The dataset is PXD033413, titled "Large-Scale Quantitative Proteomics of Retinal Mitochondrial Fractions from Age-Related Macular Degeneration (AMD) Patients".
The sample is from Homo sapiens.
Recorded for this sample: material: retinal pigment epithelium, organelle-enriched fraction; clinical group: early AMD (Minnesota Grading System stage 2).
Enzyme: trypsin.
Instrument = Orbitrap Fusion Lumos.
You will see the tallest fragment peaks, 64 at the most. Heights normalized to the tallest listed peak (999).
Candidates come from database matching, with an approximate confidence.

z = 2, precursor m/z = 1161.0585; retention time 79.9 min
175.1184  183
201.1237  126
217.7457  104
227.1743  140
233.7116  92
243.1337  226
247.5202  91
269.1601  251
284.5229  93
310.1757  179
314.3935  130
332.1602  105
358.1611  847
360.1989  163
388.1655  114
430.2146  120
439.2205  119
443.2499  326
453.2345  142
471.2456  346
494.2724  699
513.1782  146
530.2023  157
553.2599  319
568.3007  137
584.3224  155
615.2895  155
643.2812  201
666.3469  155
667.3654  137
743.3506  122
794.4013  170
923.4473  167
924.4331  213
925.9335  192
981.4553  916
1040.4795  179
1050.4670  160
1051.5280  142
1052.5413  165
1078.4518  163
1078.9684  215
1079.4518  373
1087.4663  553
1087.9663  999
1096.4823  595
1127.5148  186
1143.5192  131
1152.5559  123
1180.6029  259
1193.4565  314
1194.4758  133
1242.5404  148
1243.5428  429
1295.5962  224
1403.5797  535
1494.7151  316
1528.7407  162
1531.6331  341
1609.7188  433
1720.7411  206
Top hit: LEDLLQDAQDEKEQLNEYK
Confidence in the match: 99%
Formula: C99H157N25O39; Calculated monoisotopic mass: 2320.1071 Da; Error: -2.0 ppm; Explained intensity: 33%; Precursor neutral mass: 2320.102 Da
Assignments: y2 = 310.1757, y3 = 439.2205, y4 = 553.2599, y5 = 666.3469, y6 = 794.4013, y7 = 923.4473, y8 = 1051.5280, y9 = 1180.6029, y10 = 1295.5962, y12 = 1494.7151, y13 = 1609.7188, y15^2 = 925.9335, b2 = 243.1337, b3 = 358.1611, b4 = 471.2456, b5 = 584.3224, y14-NH3 = 1720.7411, b4-H2O = 453.2345, a4 = 443.2499, p-NH3^2 = 1152.5559